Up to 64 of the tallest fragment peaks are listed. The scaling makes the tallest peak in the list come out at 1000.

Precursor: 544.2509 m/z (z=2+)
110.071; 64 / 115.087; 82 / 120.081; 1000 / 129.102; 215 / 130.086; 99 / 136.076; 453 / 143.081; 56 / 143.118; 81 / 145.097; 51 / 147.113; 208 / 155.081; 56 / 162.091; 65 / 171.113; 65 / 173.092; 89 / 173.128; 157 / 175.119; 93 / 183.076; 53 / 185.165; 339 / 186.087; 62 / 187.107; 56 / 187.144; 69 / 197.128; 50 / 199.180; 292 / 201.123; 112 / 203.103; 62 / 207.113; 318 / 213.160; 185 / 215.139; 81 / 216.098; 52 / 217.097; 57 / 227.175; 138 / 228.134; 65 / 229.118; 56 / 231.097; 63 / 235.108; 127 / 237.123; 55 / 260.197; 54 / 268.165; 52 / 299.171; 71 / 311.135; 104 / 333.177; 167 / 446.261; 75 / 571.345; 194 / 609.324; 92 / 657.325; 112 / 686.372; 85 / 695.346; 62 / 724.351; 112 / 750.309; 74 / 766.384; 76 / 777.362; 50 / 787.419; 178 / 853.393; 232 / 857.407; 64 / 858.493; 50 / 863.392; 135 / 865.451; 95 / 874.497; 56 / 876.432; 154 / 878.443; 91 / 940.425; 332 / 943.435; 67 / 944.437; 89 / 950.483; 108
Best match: FSEDYLGEK [near certain, 99%]
PTMs: none; Theoretical neutral mass: 1086.4870 Da; Backbone bonds with an ion: 7 of 8; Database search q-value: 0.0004; Stretches of unproven order: G7-E8
Identified fragments:
- immonium F, 120.081
- y1-H2O, 129.102
- y1-NH3, 130.086
- immonium Y, 136.076
- internal-LG-CO, 143.118
- y1, 147.113
- internal-LG, 171.113
- a2, 207.113
- b2-H2O, 217.097
- b2, 235.108
- y3, 333.177
- y4, 446.261
- y5, 609.324
- y6, 724.351
- y7, 853.393
- y8, 940.425

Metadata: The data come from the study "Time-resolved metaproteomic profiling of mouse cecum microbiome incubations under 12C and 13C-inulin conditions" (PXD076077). Peptides were generated by digestion with trypsin. Precursors were fragmented using HCD; instrument: Orbitrap Fusion.